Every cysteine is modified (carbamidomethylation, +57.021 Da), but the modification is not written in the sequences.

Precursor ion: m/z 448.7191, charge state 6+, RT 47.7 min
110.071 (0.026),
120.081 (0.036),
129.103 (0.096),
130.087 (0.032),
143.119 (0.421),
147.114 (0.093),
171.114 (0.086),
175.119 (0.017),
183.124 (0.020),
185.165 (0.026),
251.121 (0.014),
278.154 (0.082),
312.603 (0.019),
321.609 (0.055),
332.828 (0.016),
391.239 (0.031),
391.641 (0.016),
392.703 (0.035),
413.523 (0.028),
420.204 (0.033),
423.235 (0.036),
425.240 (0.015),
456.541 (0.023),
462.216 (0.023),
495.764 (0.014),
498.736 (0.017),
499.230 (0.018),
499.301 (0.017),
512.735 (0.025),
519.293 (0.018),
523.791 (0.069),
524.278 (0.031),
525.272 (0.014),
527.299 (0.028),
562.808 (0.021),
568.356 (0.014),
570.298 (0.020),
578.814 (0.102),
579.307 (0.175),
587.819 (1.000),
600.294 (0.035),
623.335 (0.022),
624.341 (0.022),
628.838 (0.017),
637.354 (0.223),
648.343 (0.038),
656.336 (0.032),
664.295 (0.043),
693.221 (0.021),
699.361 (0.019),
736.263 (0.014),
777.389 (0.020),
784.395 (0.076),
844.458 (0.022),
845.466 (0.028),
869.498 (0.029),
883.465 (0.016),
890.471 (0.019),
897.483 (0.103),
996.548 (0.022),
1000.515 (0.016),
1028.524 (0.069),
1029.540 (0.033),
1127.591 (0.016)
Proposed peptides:
  HTTERDFHVDEQTTVKVPM[Oxidation]MNR - moderate, 80%
  HTTERDFHVDEQTTVKVPMM[Oxidation]NR - very weak, 10%
These differ only in where the modification sits.
Protein: Alpha-1-antiproteinase (SERPINA1, P34955) | Location: 224-245 | Observed mass: 2686.271 Da
Fragment ions for the leading candidate:
110.07 immonium H
120.08 immonium F
175.12 y1
413.52 b10³⁺
420.20 y3
456.54 b11³⁺
495.76 y8²⁺
499.23 b12³⁺
512.74 b8²⁺
587.82 y10-H2O²⁺
600.29 y5-CH4SO
664.30 y5
699.36 y6-CH4SO

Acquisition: Organism of origin: Mus musculus. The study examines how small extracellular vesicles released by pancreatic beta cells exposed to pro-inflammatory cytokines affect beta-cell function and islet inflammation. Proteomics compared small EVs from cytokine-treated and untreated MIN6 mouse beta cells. Sample conditions: strain: MIN6; material: small extracellular vesicles from beta cells; treatment: pro-inflammatory cytokines. Digestion protease: trypsin. Fragment spectra were generated by HCD and measured on Orbitrap Fusion Lumos.